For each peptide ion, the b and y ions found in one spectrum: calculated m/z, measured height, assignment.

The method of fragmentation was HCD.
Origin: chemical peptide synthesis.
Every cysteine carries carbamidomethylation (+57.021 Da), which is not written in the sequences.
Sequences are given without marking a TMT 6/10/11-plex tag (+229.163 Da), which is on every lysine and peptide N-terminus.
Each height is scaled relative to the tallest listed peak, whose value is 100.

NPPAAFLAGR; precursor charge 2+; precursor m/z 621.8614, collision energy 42
175.119	36	y1
232.140	8	y2
303.178	10	y3
344.213	100	b1
401.732	8	y8++
416.262	11	y4
441.266	11	b2
450.259	10	y9++
563.330	11	y5
609.356	15	b4
634.367	12	y6
680.393	35	b5
705.404	13	y7
802.457	32	y8
827.461	22	b6
899.510	64	y9
940.545	4	b7
1011.582	2	b8

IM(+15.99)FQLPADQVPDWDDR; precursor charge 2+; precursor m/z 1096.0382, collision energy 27
175.119	46	y1
290.146	70	y2
343.254	42	b1
405.173	4	y3
490.290	14	b2
591.252	86	y4
637.358	9	b3
706.279	2	y5
765.417	34	b4
803.332	55	y6
878.501	47	b5
902.400	8	y7
1030.459	68	y8
1046.591	6	b7
1145.486	8	y9
1161.618	28	b8
1216.523	5	y10
1289.676	11	b9
1313.576	100	y11
1388.745	21	b10
1426.660	24	y12
1554.718	7	y13
1600.824	10	b12
1701.787	11	y14
1848.822	4	y15
1901.931	3	b14

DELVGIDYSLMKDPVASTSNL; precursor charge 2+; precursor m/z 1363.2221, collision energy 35
246.145	1	y2
333.177	1	y3
345.197	18	b1
474.240	27	b2
587.324	36	b3
592.294	2	y6
686.392	34	b4
743.414	20	b5
788.415	7	y8
856.498	12	b6
912.005	13	b12++
969.518	100	b13++
971.525	30	b7
1018.045	5	b14++
1067.579	23	b15++
1103.098	18	b16++
1134.588	5	b8
1146.614	7	b17++
1197.137	2	b18++
1221.620	5	b9
1240.653	3	b19++
1260.700	5	y10
1297.675	7	b20++
1334.704	3	b10
1391.740	5	y11
1465.745	3	b11
1504.824	1	y12
1591.856	2	y13
1754.920	3	y14
1823.002	2	b12
1869.947	2	y15
1938.029	4	b13

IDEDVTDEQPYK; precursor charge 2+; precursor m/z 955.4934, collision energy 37
343.254	24	b1
376.276	53	y1
458.281	54	b2
539.339	10	y2
587.324	14	b3
636.392	100	y3
702.351	88	b4
764.450	9	y4
801.419	20	b5
893.493	17	y5
902.467	9	b6
1008.520	6	y6
1017.494	42	b7
1109.568	8	y7
1146.536	20	b8
1208.636	6	y8
1274.595	16	b9
1323.663	2	y9
1452.706	2	y10
1534.711	1	b11
1567.733	2	y11

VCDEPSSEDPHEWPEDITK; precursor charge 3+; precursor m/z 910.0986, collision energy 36
329.239	18	b1
376.276	54	y1
466.269	3	y6++
477.323	36	y2
489.269	8	b2
559.308	3	y7++
590.407	36	y3
604.296	51	b3
692.359	4	y9++
733.339	60	b4
740.885	6	y10++
741.822	19	b11++
806.343	13	b12++
830.392	3	b5
834.477	13	y5
899.383	5	b13++
917.424	12	b6
931.530	100	y6
1004.456	6	b7
1117.609	26	y7
1133.498	11	b8
1246.652	10	y8
1248.525	92	b9
1345.578	5	b10

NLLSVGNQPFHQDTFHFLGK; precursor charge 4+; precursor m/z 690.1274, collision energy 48
344.213	74	b1
376.276	23	y1
415.758	4	y5++
433.297	100	y2
457.297	99	b2
546.381	75	y3
570.381	72	b3
657.413	73	b4
693.450	44	y4
718.896	2	b11++
729.888	2	y10++
756.482	14	b5
782.925	2	b12++
813.503	20	b6
830.509	12	y5
840.439	3	b13++
890.963	1	b14++
927.546	14	b7
977.577	2	y6
1055.605	11	b8
1078.625	2	y7
1193.652	2	y8
1299.726	2	b10

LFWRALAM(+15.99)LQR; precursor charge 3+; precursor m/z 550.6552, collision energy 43
175.119	100	y1
303.178	14	y2
343.254	48	b1
416.262	22	y3
416.755	41	b4++
452.274	12	b5++
490.323	67	b2
508.816	20	b6++
544.334	66	b7++
563.297	2	y4
617.852	13	b8++
634.334	6	y5
674.394	4	b9++
676.402	18	b3
747.418	6	y6
1087.661	5	b7